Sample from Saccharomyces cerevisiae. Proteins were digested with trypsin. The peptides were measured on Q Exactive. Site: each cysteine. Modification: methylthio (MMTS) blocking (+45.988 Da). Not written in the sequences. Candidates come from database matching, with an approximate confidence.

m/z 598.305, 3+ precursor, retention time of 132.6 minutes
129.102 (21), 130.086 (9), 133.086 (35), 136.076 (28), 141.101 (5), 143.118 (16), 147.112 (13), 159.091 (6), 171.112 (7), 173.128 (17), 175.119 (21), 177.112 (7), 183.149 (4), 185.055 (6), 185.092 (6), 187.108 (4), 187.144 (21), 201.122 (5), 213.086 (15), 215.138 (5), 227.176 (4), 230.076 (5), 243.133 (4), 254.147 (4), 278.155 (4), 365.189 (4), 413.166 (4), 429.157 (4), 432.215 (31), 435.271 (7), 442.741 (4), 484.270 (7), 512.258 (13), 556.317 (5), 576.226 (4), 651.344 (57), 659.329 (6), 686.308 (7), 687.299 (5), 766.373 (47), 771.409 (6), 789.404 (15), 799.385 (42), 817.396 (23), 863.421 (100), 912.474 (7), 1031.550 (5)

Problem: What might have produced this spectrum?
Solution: IGGHFFGTIPDSEFIR
Confidence: very high, 99%

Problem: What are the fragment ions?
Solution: {"a2": 143.12, "b2": 171.11, "y1": 175.12, "int PD-CO": 185.09, "int TI-CO": 187.14, "int PD": 213.09, "int TI": 215.14, "b4": 365.19, "int PDSE": 429.16, "y7++": 432.22, "y3": 435.27, "b5": 512.26, "int PDSEF": 576.23, "y5": 651.34, "b6": 659.33, "y6": 766.37, "a8": 789.40, "b8-H2O": 799.39, "b8": 817.40, "y7": 863.42, "b9-H2O": 912.47}

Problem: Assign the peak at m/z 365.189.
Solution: m/z: 365.189 | Ion: b4 | Description: the first 4 residues (IGGH), charge 1+